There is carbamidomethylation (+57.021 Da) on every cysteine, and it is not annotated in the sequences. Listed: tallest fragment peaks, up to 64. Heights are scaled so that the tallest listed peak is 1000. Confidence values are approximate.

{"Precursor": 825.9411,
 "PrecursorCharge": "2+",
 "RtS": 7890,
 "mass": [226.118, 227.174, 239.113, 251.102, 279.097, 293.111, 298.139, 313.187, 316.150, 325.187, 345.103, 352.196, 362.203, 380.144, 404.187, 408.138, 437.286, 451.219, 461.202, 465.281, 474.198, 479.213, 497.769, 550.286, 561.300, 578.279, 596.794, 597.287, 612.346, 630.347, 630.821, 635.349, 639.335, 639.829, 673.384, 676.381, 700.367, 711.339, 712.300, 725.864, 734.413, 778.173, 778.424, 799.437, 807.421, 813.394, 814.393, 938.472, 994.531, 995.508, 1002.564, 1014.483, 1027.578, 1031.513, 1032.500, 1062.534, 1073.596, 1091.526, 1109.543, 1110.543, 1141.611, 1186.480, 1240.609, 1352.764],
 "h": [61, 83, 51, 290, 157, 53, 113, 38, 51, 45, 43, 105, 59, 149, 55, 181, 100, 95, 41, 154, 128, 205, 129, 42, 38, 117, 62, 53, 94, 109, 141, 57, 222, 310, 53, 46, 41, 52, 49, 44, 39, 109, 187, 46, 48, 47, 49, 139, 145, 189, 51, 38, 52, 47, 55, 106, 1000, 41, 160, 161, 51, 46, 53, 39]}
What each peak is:
| m/z | ion |
|---|---|
| 298.139 | b3-H2O |
| 316.150 | b3 |
| 380.144 | internal SEY |
| 451.219 | a4 |
| 461.202 | b4-H2O |
| 479.213 | b4 |
| 550.286 | a5 |
| 578.279 | b5 |
| 635.349 | y5 |
| 700.367 | internal PEIVNF |
| 734.413 | y6 |
| 1073.596 | y9 |
Proposed sequence: VSEYVPEIVNFVQK
How sure: 90%
Modifications: none
Molecular formula: C77H119N17O23
Monoisotopic mass: 1649.8665 Da
Intensity explained: 29%
Taxon: Mus musculus
Neutral mass: 1649.868 Da

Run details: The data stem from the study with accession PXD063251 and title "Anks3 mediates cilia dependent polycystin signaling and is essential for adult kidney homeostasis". Sample organism: Mus musculus. Sample conditions: strain: Pkd1 flox/flox; Pax8rtTA; TetOCre; material: primary kidney cell culture; extract: anti-Anks3 immunoprecipitate, 75 kDa gel band. Proteins were cut into peptides with trypsin. The mass spectrometer was Q Exactive Plus.